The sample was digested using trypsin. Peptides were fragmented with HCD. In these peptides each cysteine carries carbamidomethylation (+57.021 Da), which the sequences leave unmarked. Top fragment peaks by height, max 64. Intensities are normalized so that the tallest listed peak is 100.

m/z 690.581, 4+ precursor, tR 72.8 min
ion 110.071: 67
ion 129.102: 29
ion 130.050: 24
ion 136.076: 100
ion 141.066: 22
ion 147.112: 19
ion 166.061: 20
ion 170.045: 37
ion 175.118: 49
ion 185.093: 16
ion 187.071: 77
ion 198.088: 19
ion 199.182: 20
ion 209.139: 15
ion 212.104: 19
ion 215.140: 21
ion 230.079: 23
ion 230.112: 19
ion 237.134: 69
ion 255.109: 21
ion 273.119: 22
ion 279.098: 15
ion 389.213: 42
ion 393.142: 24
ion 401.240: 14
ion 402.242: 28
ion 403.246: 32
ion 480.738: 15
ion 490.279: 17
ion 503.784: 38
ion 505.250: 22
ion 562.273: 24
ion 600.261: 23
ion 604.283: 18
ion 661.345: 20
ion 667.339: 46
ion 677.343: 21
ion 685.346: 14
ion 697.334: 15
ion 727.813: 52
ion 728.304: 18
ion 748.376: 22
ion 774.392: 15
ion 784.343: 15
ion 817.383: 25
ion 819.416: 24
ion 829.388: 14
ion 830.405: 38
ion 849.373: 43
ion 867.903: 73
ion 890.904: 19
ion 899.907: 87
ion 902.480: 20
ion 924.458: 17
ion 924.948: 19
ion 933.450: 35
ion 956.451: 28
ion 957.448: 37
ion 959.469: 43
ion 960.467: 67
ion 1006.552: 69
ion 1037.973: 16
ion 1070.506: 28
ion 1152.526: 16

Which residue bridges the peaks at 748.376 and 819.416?
Peak-to-peak difference 71.040; matches alanine (A), residue mass 71.037.

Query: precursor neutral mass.
2758.295 Da, where the mass equals 4 times (m/z − 1.00728).

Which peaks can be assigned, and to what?
136.076	imm. Y
899.907	y16++
867.903	y16-CH4SO++
110.071	imm. H
175.118	y1
667.339	b6-H2O
849.373	y15++
830.405	b7-H2O
933.450	y9
956.451	y17++
1070.506	y10
817.383	y15-CH4SO++
819.416	y8
600.261	y16+++
505.250	y4
748.376	y7
677.343	y6
212.104	b2-H2O
230.112	b2
890.904	y16-H2O++
604.283	y11++
1037.973	y18++
1152.526	y20++
685.346	b6

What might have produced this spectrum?
1. QTIINDYITSQQM(ox)HHNAATAMAQR (near certain)

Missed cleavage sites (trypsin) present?
It has none.

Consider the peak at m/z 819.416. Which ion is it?
For m/z 819.416, the assignment is y8: the last 8 residues (AATAMAQR), charge 1+.